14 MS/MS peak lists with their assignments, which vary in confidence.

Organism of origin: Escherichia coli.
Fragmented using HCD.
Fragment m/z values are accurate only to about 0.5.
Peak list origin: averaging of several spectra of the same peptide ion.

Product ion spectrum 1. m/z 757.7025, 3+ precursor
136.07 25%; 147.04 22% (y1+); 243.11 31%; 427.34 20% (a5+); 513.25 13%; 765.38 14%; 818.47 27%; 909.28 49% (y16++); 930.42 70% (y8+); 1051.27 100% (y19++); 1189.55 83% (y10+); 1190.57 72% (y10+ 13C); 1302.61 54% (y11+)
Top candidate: AVLGNAANEEIMQLAHLEC[+45.9877]AK
Reliability: 0.90
From protein: Putative cation/proton antiporter YbaL (ybaL, P39830)

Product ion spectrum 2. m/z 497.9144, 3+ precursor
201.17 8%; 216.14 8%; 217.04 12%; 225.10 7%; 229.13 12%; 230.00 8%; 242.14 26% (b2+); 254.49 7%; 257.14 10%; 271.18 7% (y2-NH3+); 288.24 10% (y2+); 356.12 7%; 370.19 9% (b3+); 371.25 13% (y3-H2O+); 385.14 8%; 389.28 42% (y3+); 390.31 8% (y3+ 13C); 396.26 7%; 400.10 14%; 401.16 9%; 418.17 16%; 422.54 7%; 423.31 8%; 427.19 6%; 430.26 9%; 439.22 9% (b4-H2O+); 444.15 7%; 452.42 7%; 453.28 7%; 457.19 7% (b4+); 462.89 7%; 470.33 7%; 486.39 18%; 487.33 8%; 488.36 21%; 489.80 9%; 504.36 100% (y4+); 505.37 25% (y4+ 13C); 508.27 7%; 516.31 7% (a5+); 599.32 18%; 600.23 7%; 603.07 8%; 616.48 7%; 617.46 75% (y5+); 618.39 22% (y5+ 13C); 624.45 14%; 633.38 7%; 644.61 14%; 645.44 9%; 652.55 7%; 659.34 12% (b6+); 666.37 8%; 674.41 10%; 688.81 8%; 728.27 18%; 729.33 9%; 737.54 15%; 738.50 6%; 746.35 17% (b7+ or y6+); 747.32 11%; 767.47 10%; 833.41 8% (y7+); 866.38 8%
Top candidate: LQQSSDSELDTLR
Reliability: 0.99
From protein: Uncharacterized protein YfhG (yfhG, P0AD44)

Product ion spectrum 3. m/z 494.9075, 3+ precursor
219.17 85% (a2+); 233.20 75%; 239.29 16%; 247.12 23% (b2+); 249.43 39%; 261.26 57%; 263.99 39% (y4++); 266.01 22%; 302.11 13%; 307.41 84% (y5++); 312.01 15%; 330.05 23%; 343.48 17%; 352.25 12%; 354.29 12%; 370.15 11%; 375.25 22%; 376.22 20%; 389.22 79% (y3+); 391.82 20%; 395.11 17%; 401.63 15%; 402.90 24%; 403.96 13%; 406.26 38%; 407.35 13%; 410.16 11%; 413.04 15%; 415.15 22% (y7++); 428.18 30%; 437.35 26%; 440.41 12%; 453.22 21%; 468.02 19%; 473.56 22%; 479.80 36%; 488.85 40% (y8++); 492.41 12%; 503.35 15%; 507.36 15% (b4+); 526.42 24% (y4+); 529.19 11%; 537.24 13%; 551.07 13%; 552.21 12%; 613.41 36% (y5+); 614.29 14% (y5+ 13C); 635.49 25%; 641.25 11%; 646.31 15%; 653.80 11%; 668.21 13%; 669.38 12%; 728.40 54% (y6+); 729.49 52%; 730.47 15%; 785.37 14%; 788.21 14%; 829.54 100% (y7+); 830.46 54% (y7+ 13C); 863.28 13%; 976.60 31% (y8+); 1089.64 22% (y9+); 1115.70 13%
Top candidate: M[+15.9949]VM[+15.9949]LFTN[+0.9840]SHTIR
Reliability: 0.99
From protein: Lysine--tRNA ligase (lysS, P0A8N3)

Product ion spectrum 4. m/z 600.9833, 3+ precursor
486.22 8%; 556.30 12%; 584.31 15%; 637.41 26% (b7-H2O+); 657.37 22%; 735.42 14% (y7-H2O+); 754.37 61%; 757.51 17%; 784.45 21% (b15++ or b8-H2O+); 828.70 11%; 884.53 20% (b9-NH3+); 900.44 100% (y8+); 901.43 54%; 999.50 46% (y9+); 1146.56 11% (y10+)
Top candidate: LVAVGNTFVFPMAGYSK
Reliability: 0.60
Runners-up: something unlisted (0.40)

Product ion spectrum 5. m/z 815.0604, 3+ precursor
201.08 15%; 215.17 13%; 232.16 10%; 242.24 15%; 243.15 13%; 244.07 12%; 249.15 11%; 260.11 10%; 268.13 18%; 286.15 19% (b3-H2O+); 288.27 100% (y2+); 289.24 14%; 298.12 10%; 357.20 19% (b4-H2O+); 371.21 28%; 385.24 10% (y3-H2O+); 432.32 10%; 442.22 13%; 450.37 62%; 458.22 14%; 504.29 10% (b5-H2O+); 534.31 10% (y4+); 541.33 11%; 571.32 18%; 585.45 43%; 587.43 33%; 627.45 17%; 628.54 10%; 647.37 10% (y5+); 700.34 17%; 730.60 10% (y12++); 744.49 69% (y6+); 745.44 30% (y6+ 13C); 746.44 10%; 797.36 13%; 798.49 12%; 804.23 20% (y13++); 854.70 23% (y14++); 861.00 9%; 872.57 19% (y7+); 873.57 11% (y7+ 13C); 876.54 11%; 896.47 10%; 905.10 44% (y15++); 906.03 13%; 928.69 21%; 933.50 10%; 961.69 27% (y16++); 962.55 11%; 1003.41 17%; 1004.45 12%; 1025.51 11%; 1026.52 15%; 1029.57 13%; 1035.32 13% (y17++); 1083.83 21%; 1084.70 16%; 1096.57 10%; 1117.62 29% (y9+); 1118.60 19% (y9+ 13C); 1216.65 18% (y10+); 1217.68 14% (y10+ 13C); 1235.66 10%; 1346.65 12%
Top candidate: N[+0.9840]STAM[+15.9949]LTTFNEVNMKPIMDLR
Reliability: 0.50
Runners-up: NSTAM[+15.9949]LTTFNEVN[+0.9840]MKPIMDLR (0.40); NSTAM[+15.9949]LTTFN[+0.9840]EVNMKPIMDLR (0.10)
Localization is not certain.
From protein: Dihydrolipoyllysine-residue succinyltransferase component of 2-oxoglutarate dehydrogenase complex (sucB, P0AFG6)

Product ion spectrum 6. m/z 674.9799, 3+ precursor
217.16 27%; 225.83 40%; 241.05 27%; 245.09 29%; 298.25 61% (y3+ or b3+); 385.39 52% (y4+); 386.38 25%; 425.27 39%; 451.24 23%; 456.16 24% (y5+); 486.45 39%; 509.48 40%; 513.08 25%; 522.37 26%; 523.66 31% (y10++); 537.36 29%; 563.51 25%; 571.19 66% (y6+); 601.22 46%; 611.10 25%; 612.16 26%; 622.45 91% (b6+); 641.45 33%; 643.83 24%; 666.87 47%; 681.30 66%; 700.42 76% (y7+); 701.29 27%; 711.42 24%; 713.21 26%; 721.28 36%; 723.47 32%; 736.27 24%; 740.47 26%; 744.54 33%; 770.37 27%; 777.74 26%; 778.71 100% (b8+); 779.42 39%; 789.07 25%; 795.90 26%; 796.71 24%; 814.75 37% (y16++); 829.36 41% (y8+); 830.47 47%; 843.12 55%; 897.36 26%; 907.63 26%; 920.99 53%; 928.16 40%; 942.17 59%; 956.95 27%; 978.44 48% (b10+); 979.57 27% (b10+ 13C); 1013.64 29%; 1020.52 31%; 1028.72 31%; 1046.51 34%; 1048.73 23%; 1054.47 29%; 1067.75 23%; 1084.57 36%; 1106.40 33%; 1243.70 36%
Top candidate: LPSPQVVGAESEEEDASHAA
Reliability: 0.99
From protein: Uncharacterized protein YebG (yebG, P0ACY9)

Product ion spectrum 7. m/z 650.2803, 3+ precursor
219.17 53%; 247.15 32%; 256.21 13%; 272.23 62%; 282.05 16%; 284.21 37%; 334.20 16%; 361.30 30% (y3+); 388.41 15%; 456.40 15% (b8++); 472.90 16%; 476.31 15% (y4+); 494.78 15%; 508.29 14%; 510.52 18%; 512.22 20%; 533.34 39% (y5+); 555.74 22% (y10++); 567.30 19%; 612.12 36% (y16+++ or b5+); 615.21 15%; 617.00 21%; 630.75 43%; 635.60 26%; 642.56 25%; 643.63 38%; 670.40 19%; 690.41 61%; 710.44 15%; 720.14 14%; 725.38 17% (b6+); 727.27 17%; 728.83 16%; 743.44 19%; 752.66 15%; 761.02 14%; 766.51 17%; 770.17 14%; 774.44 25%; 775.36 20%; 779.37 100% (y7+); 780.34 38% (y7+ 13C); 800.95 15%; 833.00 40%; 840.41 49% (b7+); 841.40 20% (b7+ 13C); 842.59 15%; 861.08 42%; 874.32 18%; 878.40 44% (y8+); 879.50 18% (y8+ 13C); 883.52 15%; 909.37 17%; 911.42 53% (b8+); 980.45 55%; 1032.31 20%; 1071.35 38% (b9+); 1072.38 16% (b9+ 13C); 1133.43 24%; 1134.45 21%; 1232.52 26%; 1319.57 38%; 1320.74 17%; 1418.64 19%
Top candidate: DETHELDAC[+57.0215]VMDGN[+0.9840]TLK
Reliability: 0.99
From protein: Isoaspartyl peptidase (iaaA, P37595)

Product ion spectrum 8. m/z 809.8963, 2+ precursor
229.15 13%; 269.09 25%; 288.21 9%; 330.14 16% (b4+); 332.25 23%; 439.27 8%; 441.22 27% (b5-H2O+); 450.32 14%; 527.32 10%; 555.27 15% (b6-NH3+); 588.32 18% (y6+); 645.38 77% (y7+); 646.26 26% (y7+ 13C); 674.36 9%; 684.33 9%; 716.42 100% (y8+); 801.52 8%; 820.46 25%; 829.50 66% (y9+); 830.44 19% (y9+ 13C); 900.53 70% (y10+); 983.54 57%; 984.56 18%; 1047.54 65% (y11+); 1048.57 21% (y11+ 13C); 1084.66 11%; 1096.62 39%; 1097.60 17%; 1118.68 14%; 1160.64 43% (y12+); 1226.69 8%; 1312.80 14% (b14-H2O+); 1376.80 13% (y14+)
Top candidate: GNASEIM[+15.9949]ALAGIAN[+0.9840]GGR
Reliability: 0.99
From protein: Hydroxyethylthiazole kinase (thiM, P76423)

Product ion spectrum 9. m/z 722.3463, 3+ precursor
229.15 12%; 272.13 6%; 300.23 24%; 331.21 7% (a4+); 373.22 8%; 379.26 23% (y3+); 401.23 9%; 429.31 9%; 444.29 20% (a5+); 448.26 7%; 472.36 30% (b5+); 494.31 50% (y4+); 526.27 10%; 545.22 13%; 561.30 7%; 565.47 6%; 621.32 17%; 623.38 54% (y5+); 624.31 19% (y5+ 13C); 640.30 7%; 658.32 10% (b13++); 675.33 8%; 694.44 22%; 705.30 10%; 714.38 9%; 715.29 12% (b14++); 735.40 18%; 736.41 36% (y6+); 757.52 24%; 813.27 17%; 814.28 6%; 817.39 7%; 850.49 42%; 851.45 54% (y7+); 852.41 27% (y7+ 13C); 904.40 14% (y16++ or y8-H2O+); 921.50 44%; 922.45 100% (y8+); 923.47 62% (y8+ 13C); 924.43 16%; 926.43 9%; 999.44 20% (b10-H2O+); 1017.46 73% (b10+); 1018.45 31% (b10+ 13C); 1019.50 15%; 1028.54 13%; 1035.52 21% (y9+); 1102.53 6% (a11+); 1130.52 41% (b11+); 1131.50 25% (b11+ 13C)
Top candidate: ISTGIEDGEDLIADLEN[+0.9840]GFR
Reliability: 0.99
From protein: Cystathionine gamma-synthase (metB, P00935)

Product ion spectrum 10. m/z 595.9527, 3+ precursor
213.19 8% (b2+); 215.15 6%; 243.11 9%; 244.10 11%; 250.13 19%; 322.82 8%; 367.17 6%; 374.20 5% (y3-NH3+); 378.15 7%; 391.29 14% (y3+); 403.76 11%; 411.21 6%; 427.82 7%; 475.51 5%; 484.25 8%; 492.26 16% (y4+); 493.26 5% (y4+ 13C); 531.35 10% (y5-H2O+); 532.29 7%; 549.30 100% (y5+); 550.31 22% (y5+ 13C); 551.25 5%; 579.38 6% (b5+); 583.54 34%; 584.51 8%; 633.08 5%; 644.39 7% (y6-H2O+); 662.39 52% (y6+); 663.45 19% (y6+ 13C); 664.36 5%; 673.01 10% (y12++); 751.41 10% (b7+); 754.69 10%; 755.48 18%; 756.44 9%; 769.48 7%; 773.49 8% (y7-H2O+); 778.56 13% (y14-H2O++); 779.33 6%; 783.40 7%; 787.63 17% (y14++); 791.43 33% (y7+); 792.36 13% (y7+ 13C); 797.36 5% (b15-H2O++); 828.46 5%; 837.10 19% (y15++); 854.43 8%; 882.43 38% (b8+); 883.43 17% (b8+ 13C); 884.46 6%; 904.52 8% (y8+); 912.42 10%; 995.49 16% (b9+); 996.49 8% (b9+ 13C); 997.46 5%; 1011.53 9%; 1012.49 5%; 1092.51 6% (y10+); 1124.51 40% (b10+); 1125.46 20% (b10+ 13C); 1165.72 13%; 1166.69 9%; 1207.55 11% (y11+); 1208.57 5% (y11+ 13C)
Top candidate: IVDNHN[+0.9840]GMLELGTSER
Reliability: 0.98
From protein: Sensor histidine kinase EnvZ (envZ, P0AEJ4)

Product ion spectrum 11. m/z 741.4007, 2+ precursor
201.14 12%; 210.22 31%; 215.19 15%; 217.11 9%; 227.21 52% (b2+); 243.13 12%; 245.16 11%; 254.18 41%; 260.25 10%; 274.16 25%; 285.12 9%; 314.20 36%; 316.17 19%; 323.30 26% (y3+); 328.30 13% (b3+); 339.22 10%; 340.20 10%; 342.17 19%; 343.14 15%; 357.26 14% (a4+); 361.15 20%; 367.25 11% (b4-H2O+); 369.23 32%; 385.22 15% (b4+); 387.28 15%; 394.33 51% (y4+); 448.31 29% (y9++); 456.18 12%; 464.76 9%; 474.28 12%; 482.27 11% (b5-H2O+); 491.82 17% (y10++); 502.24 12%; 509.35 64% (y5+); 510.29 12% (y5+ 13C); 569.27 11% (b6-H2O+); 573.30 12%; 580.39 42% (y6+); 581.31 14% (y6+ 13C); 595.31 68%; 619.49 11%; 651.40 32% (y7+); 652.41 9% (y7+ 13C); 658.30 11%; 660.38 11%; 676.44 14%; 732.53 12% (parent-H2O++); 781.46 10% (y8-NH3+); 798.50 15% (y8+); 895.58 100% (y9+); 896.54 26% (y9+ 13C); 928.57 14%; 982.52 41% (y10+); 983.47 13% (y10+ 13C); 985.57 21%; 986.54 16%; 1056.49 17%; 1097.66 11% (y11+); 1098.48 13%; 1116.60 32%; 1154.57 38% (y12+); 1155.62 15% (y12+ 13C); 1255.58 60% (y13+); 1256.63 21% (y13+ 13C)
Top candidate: LLTGDSPFAAN[+0.9840]AL[+6.0201]GK
Reliability: 0.99
From protein: Protein/nucleic acid deglycase 1 (hchA, P31658)

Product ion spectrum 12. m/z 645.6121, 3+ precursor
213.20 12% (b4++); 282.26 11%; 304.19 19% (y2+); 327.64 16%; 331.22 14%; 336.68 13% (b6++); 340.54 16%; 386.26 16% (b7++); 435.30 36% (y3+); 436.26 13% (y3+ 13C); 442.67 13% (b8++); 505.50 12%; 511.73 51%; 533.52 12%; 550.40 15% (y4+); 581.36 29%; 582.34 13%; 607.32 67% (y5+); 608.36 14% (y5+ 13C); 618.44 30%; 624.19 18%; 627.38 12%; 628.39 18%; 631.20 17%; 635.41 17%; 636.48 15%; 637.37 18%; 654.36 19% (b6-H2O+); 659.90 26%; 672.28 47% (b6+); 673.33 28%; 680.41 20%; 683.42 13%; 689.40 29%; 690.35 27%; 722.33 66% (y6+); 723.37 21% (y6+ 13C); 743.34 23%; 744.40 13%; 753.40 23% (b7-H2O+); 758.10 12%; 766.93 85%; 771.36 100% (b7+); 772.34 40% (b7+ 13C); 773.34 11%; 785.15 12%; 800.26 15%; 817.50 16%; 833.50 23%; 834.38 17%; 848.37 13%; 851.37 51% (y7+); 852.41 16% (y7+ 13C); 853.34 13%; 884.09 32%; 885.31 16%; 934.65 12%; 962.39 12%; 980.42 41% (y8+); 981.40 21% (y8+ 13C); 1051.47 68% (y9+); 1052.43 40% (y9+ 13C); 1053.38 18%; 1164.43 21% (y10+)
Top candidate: HSLSSC[+57.0215]VIAEEN[+0.9840]GDMER
Reliability: 0.99
From protein: Metalloprotease PmbA (pmbA, P0AFK0)

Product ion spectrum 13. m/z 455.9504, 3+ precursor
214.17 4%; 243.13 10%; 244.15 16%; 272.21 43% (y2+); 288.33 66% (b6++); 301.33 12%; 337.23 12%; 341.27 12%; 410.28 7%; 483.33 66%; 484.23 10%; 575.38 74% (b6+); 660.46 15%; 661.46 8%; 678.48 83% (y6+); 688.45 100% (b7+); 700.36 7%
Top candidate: PVAHVALPVPLPR
Reliability: 0.90
From protein: Replication restart protein PriA (priA, P17888)

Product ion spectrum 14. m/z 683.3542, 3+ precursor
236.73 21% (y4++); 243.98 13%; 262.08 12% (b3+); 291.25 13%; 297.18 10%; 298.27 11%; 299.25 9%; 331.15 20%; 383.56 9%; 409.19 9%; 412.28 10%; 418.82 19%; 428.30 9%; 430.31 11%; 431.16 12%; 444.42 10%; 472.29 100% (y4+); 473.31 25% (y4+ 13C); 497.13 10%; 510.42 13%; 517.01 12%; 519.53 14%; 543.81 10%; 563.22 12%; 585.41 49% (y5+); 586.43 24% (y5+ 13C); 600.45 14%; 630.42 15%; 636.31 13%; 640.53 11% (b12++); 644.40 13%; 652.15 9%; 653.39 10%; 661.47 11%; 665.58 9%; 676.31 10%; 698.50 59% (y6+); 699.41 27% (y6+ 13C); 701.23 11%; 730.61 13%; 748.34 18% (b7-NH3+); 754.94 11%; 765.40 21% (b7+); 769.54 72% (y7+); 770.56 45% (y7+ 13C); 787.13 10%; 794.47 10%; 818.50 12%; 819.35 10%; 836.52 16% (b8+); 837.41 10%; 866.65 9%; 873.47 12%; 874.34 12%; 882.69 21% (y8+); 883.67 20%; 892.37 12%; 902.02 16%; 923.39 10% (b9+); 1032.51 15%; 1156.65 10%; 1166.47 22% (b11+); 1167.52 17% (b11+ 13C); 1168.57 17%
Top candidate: GM[+15.9949]GENFIASDQLALLPVTR
Reliability: 0.99
From protein: Glutamine--fructose-6-phosphate aminotransferase [isomerizing] (glmS, P17169)